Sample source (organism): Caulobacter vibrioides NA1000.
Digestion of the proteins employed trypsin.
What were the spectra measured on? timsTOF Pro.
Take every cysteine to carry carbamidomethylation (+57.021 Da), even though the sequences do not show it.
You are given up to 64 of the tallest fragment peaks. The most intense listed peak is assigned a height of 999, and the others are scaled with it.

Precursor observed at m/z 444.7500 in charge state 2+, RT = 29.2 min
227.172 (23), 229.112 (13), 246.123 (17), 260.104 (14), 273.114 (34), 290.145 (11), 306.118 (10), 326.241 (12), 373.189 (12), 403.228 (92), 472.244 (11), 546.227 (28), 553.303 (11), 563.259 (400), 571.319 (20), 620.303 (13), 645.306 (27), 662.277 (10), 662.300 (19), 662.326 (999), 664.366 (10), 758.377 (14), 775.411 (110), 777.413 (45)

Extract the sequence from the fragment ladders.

Precursor at m/z 444.7500 and 2+, hence neutral mass 887.485 Da.

y ladder, starting at 19.018 for water plus a proton, read from the C-terminus:
y2 290.145: +271.127 = maybe D + R; order not shown
y3 403.228: +113.083 = L/I
y4 563.259: +160.031 = C(+57.02)
y5 662.326: +99.067 = V
y6 775.411: +113.085 = L/I
Step from the final y ion to the whole peptide (MH+): 113.08 = L/I

b series, reading in from the N-terminus, initial value a proton (1.007):
b2 227.172: +226.165 = perhaps L/I + L/I
b3 326.241: +99.069 = V

Partial sequence: LLVCL[gap 271.127]. Read L as L or I.

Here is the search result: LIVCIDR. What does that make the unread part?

DR accounts for the 271.127 gap (calc. 271.128).
The whole peptide comes to 887.490 Da, against 887.485 measured.

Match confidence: 0.99
Peak assignments: 227.172 b2, 260.104 internal VC, 290.145 y2, 326.241 b3, 373.189 internal IVC, 403.228 y3, 546.227 y4-NH3, 563.259 y4, 662.326 y5, 758.377 y6-NH3, 775.411 y6